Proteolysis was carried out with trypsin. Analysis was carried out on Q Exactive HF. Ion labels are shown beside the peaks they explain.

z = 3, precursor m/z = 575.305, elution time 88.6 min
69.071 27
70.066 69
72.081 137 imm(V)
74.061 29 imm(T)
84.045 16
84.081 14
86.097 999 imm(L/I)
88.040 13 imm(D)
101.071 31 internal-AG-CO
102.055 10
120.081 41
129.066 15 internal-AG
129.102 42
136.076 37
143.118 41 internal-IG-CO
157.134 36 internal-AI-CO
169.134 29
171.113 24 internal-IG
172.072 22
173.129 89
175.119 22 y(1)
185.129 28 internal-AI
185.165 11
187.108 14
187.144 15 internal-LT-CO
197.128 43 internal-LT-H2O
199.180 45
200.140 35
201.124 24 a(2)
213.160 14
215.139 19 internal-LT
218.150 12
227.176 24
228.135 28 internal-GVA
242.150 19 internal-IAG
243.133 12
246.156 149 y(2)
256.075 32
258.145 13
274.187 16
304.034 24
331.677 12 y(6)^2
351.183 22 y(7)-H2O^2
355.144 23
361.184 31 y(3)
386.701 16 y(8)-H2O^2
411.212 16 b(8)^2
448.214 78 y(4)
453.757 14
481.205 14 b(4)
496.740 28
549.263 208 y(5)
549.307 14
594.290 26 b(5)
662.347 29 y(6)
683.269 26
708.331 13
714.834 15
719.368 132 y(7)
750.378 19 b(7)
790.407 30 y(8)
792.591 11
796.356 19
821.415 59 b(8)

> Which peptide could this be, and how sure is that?
* IDDHIGVAIAGLTSDAR [almost certain, 99%]

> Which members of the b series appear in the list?
b4, b5, b7 and b8.